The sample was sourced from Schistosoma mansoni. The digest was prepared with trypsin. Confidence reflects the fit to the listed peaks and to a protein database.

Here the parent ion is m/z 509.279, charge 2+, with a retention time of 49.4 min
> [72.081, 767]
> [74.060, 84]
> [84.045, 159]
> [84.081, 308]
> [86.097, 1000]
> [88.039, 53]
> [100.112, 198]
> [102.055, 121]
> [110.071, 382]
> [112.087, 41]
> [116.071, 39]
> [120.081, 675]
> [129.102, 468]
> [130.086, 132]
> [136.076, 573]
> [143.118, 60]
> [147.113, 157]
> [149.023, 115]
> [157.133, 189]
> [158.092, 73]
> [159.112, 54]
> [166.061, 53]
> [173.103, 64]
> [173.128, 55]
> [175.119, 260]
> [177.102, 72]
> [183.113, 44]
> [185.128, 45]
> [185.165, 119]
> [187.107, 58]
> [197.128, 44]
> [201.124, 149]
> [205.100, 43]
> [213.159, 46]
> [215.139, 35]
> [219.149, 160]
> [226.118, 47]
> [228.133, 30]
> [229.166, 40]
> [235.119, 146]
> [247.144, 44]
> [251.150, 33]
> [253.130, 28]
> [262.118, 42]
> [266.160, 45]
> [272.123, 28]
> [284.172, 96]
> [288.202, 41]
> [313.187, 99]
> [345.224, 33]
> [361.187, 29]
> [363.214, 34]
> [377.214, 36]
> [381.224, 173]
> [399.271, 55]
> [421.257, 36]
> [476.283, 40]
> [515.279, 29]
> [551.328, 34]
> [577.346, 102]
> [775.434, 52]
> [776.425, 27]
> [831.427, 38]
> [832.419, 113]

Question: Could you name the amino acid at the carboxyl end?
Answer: Lysine, i.e. K.

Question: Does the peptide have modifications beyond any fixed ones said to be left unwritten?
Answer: No.

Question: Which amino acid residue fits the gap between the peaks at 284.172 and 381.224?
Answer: The residue mass of proline (P) is 97.053, which matches the gap of 97.052.

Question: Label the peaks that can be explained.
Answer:
- immonium V, 72.081
- immonium K-NH3, 84.081
- immonium L/I, 86.097
- immonium H, 110.071
- immonium F, 120.081
- y1-H2O, 129.102
- y1-NH3, 130.086
- immonium Y, 136.076
- y1, 147.113
- a2, 219.149
- internal NL, 228.133
- internal PH, 235.119
- b2, 247.144
- internal FN, 262.118
- y2-H2O, 266.160
- y2, 284.172
- b3, 361.187
- y3-H2O, 363.214
- y3, 381.224

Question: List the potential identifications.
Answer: VFNLYPHK
Estimated confidence: 0.95

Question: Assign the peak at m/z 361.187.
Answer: Peak m/z 361.187 -> b3: the first 3 residues (VFN), charge 1+.

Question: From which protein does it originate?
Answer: dihydropyrimidinase (G4VES1), residues 397 to 404.